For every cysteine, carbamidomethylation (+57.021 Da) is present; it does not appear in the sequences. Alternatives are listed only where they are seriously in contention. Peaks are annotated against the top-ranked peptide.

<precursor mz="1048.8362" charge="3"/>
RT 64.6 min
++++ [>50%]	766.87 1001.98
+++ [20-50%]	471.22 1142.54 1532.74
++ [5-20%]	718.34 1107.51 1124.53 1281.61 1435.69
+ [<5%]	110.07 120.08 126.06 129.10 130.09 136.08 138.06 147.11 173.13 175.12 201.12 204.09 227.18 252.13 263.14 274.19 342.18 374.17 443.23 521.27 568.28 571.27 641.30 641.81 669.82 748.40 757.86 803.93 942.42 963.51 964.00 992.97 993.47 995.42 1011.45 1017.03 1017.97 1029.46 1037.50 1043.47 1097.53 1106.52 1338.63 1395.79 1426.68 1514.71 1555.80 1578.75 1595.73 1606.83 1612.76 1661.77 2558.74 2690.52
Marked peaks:
mz,ion
766.87,y15++
1001.98,y19++
471.22,internal PPFE
1532.74,y15+
1142.54,b11+
1124.53,b11-H2O+
1435.69,y14+
718.34,y14++
1281.61,y12+
1338.63,y13+
120.08,b2-H2O++
1612.76,b15+
993.47,y19-NH3++
1595.73,b15-NH3+
568.28,internal PPFEP
641.30,y12++
374.17,internal PFE
136.08,imm Y
1011.45,b10-H2O+
342.18,internal PPF
992.97,y19-H2O++
1029.46,b10+
757.86,y15-H2O++
175.12,y1+
521.27,y5+
748.40,y7+
669.82,y13++
173.13,internal SI-CO
252.13,y5-H2O++
1514.71,y15-H2O+
1661.77,y16+
942.42,b9+
201.12,internal SI
Peptide candidates:
#1 QKGQDQDAASIPPFEPPGPGSYENLSTGTR: 0.90
Modified residues: none
Chemical formula: C135H206N38O49
Calculated monoisotopic mass: 3143.4796 Da
Error: +2.3 ppm
Share of listed intensity explained: 84%
Bond coverage: 11 of 29
From protein: E3 ubiquitin-protein ligase HACE1 (HACE1, Q8IYU2)
Protein's organism: Homo sapiens
Measured neutral mass: 3143.487 Da

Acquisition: The sample was obtained from Homo sapiens. Conditions of this sample: material: kidney tissue; method: LC-MS/MS, Q Exactive HF. enzyme=trypsin. The fragmentation method was HCD.